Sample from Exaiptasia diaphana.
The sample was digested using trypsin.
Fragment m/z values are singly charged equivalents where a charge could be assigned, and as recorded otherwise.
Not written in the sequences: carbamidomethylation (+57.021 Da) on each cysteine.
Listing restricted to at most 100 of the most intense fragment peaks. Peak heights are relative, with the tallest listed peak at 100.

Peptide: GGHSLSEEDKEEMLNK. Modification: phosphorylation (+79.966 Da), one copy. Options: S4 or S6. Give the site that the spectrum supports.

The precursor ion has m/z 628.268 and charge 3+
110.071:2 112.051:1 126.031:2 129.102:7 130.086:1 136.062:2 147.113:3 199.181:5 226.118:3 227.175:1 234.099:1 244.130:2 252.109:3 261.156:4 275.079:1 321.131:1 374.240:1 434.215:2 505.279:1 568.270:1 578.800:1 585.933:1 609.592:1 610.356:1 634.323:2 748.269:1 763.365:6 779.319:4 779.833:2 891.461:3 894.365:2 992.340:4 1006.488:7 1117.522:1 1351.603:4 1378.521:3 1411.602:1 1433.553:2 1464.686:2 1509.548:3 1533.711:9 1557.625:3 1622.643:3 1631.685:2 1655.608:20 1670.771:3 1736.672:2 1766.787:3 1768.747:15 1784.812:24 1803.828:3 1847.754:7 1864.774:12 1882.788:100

Modification at S4 explains y11 at 1351.603 and y12 at 1464.686; modification at S6 does not. The modified residue is S4: GGHS(+79.97)LSEEDKEEMLNK.

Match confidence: confident, 98%
What each peak is: {"147.113": "y1", "261.156": "y2", "374.240": "y3", "505.279": "y4", "634.323": "y5", "763.365": "y6", "891.461": "y7", "1006.488": "y8", "568.270": "y9(2+)", "1351.603": "y11", "1464.686": "y12", "1631.685": "y13", "1768.747": "y14", "252.109": "b3", "748.269": "b7", "992.340": "b9", "1378.521": "b12", "1509.548": "b13", "1622.643": "b14", "1736.672": "b15", "129.102": "y1-H2O", "130.086": "y1-NH3", "244.130": "y2-NH3", "1117.522": "y9-H2O", "1533.711": "y13-H3PO4", "1670.771": "y14-H3PO4", "234.099": "b3-H2O", "321.131": "b4-H3PO4", "434.215": "b5-H3PO4", "894.365": "b9-H3PO4", "1882.788": "prec", "110.071": "H immonium"}